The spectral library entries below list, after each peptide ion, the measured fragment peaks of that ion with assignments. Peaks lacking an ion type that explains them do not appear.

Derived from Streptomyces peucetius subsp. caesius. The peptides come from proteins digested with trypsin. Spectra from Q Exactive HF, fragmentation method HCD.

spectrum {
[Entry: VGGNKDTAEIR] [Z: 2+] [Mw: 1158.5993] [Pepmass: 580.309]
| MZ | Height (%) | Ion |
| :-: | :-: | :-: |
| 84.081 | 14 | imm K-17 |
| 86.097 | 8 | imm L/I |
| 87.056 | 6 | imm N |
| 129.102 | 49 | a2 |
| 157.097 | 18 | b2 |
| 175.119 | 37 | y1 |
| 214.119 | 11 | b3 |
| 229.093 | 8 | int GGN |
| 243.145 | 6 | int NK |
| 271.177 | 7 | y2-17 |
| 288.203 | 100 | y2 |
| 328.162 | 8 | b4 |
| 416.731 | 11 | y7^2 |
| 417.242 | 9 | y3 |
| 439.229 | 6 | b5-17 |
| 473.751 | 10 | y8^2 |
| 488.284 | 14 | y4 |
| 493.754 | 9 | y9-17^2 |
| 502.262 | 17 | y9^2 |
| 522.262 | 22 | y10-17^2 |
| 530.773 | 74 | y10^2 |
| 554.262 | 6 | b6-17 |
| 571.299 | 11 | prec-18^2 |
| 571.796 | 21 | prec-17^2 |
| 589.331 | 59 | y5 |
| 686.350 | 5 | y6-18 |
| 704.358 | 100 | y6 |
| 832.452 | 24 | y7 |
| 872.413 | 9 | b9 |
| 1003.518 | 6 | y9 |
| 1060.538 | 9 | y10 |
}
Probability: 99%